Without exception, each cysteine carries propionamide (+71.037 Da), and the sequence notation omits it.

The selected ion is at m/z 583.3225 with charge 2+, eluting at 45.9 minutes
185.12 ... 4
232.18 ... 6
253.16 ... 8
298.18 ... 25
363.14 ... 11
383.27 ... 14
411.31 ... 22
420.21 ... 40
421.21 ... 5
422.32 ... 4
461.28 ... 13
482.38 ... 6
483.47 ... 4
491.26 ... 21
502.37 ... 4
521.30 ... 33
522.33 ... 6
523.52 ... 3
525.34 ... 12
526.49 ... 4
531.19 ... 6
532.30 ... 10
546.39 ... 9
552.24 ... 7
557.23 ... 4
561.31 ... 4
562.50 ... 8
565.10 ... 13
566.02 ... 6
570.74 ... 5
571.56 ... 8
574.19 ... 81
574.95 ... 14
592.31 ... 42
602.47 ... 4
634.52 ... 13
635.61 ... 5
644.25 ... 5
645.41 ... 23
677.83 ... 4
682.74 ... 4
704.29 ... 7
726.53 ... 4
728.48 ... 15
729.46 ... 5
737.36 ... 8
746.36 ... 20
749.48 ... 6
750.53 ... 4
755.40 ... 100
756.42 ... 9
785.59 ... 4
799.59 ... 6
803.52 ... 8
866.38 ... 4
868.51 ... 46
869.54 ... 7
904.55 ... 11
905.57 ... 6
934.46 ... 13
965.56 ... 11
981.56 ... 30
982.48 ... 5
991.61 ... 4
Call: IAIIYATGMGR, 0.99
Calculated mass: 1164.6325 Da
Intensity explained: 72%
Observed mass: 1164.630 Da
Residues whose order the peaks leave open: I1-A2
Peaks accounted for:
b2	185.12
y2	232.18
b3	298.18
y3	363.14
a4	383.27
b4	411.31
y4	420.21
y4 isotope	421.21
y9++	491.26
y5	521.30
y5 isotope	522.33
a5	546.39
p-H2O++	574.19
y6	592.31
b6	645.41
b7-H2O	728.48
b7-H2O isotope	729.46
y7-H2O	737.36
b7	746.36
y7	755.40
y7 isotope	756.42
b8-H2O	785.59
b8	803.52
y8	868.51
y8 isotope	869.54
b9	934.46
y9	981.56
y9 isotope	982.48
b10	991.61

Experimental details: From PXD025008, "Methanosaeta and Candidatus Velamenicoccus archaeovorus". Conditions of this sample: run type: fraction series; organism: Methanosaeta and Candidatus Velamenicoccus archaeovorus (enrichment culture); material: cells; medium: methanogenic medium with limonene as carbon source; fraction: gel slice 10. Protease for the digest: trypsin. The fragmentation method was CID, and the measurements were made on LTQ Orbitrap Velos. Fragment m/z values are accurate only to about 0.5.